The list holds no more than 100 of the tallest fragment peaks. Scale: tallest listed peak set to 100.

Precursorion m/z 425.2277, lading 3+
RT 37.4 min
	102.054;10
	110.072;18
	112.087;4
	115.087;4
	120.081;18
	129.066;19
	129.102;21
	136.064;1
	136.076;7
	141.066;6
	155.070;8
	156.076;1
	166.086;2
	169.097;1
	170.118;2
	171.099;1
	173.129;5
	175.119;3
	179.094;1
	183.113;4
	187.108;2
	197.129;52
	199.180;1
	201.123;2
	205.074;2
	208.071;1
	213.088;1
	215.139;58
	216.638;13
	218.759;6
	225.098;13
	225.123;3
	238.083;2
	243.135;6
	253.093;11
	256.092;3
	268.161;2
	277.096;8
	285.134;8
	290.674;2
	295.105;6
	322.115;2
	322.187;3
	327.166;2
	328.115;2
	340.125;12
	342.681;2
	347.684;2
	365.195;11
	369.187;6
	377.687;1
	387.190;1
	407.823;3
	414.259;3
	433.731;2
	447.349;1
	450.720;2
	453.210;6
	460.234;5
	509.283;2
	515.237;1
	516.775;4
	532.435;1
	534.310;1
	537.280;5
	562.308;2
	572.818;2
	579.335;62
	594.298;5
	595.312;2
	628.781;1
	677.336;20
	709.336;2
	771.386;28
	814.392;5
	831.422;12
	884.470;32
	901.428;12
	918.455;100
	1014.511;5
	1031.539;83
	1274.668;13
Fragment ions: 102.054 (a1) | 110.072 (Imm-H) | 112.087 (Imm-R-NH3) | 120.081 (Imm-F) | 166.086 (y1) | 173.129 (internal IS-CO) | 183.113 (internal IS-H2O) | 201.123 (internal IS) | 215.139 (a2) | 225.098 (internal SH) | 225.123 (b2-H2O) | 243.135 (b2) | 253.093 (internal HD) | 322.115 (internal SHD-H2O) | 322.187 (y2) | 340.125 (internal SHD) | 347.684 (y5++) | 414.259 (internal TRR) | 453.210 (internal ISHD) | 572.818 (y9++) | 579.335 (y4) | 814.392 (y6-NH3) | 831.422 (y6) | 901.428 (y7-NH3) | 918.455 (y7) | 1014.511 (y8-NH3) | 1031.539 (y8)
Hits: {"EIISHDTRRF": 0.99}
Chemical formula: C55H88N18O17
Bonds covered: 8 of 9
Source protein: NADH-cytochrome b5 reductase 3 (CYB5R3, P00387)
Residues: 51-60
Observed mass: 1272.661 Da
Residues the ladder does not order: T7-R8

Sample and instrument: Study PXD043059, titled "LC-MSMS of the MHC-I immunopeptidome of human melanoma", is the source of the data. The sample comes from Homo sapiens. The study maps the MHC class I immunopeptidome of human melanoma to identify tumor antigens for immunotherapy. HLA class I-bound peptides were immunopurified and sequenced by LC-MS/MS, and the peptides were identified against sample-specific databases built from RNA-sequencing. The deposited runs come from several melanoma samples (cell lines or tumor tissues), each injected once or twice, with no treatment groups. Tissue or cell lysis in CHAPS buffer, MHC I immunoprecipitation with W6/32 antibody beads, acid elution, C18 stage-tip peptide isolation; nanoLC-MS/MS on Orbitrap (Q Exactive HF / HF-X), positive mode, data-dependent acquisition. Sample details: extract: MHC class I immunoprecipitated peptides. Digestion enzyme: none used.